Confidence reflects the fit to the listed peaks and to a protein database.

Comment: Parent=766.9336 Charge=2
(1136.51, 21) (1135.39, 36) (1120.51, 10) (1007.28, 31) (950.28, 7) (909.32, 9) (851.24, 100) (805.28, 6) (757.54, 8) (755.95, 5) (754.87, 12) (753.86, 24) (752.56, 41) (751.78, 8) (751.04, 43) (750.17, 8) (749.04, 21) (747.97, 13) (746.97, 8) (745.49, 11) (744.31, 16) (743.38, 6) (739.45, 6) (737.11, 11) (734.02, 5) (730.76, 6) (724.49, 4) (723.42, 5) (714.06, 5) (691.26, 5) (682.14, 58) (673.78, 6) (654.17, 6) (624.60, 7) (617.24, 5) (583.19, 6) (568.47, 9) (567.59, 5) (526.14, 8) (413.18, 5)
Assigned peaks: b4 = 413.18 | b5 = 526.14 | b6 = 583.19 | y12²⁺ = 617.24 | a7 = 654.17 | y13²⁺ = 673.78 | b7 = 682.14 | y7-NH3 = 737.11 | y8 = 851.24 | y9 = 950.28 | y10 = 1007.28 | y11 = 1120.51
Top hit: DALLLGVPAGSNPFR[Label:13C(6)]
Confidence: almost certain, 99%
Protein match: Guanine nucleotide-binding protein G(I)/G(S)/G(O) subunit gamma-10 (Gng10, Q9CXP8)
Position in protein: 46-60
Observed mass: 1531.853 Da
Order taken from the database: D1-A2, P8-R15

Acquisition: Taxonomy: Mus musculus. The proteins had been digested by trypsin. The instrument used was LTQ Orbitrap. Fragment masses are of low resolution, good to about 0.5 m/z.